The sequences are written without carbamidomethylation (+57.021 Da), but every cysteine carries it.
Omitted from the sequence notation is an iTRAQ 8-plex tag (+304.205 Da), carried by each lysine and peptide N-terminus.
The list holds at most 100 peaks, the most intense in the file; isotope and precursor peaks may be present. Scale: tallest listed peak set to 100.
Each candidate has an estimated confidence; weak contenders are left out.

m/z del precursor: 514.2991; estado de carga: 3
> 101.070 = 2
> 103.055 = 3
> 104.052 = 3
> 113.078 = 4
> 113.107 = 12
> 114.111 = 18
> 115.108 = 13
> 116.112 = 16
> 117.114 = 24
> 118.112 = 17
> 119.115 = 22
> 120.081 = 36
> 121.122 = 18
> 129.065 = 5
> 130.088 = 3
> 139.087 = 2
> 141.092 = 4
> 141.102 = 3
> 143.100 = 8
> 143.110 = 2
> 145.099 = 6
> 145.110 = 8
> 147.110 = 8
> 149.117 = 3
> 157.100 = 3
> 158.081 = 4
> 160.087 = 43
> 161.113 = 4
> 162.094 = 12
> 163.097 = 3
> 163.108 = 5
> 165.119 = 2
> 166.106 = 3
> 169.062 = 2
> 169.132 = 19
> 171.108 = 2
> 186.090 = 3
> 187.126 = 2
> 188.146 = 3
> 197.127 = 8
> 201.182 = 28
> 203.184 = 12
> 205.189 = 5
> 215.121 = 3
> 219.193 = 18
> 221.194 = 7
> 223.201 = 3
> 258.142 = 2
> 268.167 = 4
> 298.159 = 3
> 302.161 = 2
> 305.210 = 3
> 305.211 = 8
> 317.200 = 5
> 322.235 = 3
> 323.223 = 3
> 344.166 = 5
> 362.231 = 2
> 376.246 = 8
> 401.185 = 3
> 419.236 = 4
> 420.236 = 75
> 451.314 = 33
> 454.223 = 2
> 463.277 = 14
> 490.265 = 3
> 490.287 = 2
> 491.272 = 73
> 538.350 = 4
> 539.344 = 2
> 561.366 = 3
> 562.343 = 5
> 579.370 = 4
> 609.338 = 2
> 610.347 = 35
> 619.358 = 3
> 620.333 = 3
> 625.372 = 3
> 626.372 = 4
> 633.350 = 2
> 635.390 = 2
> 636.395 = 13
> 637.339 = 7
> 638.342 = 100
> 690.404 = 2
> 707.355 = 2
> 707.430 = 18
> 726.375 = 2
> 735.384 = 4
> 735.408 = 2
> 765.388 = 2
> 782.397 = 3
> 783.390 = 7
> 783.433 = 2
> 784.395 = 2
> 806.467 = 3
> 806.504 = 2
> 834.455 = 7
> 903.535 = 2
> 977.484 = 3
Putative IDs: {"DAFPVAGQK": 0.99}
Calculated monoisotopic mass: 1539.8871 Da
Precursor mass error: -7.5 ppm
Explained intensity: 61%
Bond coverage: 8 of 8
Neutral mass: 1539.875 Da
Residues whose order the peaks leave open: none
Fragment annotation: Q immonium at 101.070 | reporter at 113.107 | reporter at 114.111 | reporter at 115.108 | reporter at 116.112 | reporter at 117.114 | reporter at 118.112 | reporter at 119.115 | reporter at 121.122 | internal AG at 129.065 | internal PV-CO at 169.132 | internal PV at 197.127 | intact tag at 305.210 | b1 at 420.236 | y1 at 451.314 | a2 at 463.277 | b2 at 491.272 | y2-H2O at 561.366 | y2-NH3 at 562.343 | y2 at 579.370 | a3 at 610.347 | y3-NH3 at 619.358 | b3-H2O at 620.333 | y3 at 636.395 | b3 at 638.342 | y4-NH3 at 690.404 | y4 at 707.430 | b4 at 735.384 | a5 at 806.467 | y5 at 806.504 | b5 at 834.455 | y6 at 903.535

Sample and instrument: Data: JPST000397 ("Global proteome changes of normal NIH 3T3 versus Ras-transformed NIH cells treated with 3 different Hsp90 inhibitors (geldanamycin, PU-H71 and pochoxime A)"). Sampled organism(s): Mus musculus. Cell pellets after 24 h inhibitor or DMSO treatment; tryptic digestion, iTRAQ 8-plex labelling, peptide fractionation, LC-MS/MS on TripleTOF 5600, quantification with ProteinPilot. Sample details: material: cultured fibroblast cells; time: 24 h treatment; medium: DMEM with 10% fetal bovine serum; mixed in run: normal NIH-3T3 and Ras-transformed NIH-3T3 cells treated with vehicle (DMSO), geldanamycin, PU-H71 or pochoxime A. Cleaved with trypsin. Note that the instrument was TripleTOF 5600.